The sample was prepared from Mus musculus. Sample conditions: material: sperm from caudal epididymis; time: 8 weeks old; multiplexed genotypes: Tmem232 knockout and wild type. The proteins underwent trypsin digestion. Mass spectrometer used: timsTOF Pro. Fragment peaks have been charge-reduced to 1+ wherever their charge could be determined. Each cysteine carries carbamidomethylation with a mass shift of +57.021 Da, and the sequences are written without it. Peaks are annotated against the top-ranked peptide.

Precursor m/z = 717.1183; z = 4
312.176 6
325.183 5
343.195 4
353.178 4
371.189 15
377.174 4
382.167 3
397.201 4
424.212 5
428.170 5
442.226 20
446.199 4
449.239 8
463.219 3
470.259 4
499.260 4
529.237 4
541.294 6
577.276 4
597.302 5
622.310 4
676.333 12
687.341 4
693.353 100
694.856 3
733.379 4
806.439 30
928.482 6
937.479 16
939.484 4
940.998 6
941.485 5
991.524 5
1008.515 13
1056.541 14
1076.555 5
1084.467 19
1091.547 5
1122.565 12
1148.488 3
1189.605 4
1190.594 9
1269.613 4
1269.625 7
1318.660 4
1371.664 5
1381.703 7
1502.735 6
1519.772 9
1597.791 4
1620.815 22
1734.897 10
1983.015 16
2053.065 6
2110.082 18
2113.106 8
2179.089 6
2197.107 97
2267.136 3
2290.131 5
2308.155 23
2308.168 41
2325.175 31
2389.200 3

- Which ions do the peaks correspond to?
  312.176 (y2) | 449.239 (y3) | 693.353 (y5) | 806.439 (y6) | 937.479 (y7) | 1008.515 (y8) | 1122.565 (y9) | 1269.625 (y10) | 1519.772 (y12) | 1620.815 (y13) | 940.998 (y15^2) | 991.524 (y16^2) | 2053.065 (y17) | 2110.082 (y18) | 2197.107 (y19) | 2325.175 (y20) | 371.189 (b4) | 442.226 (b5) | 541.294 (b6) | 676.333 (y5-NH3) | 1502.735 (y12-NH3) | 2179.089 (y19-H2O) | 2308.155 (y20-NH3) | 353.178 (b4-H2O) | 424.212 (b5-H2O) | 733.379 (b15-H2O^2) | 343.195 (a4)

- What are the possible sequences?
  AAEVAVQSGATFITHLFNAMLPFHHR
Confidence in the match: 0.99
Close rivals: none in contention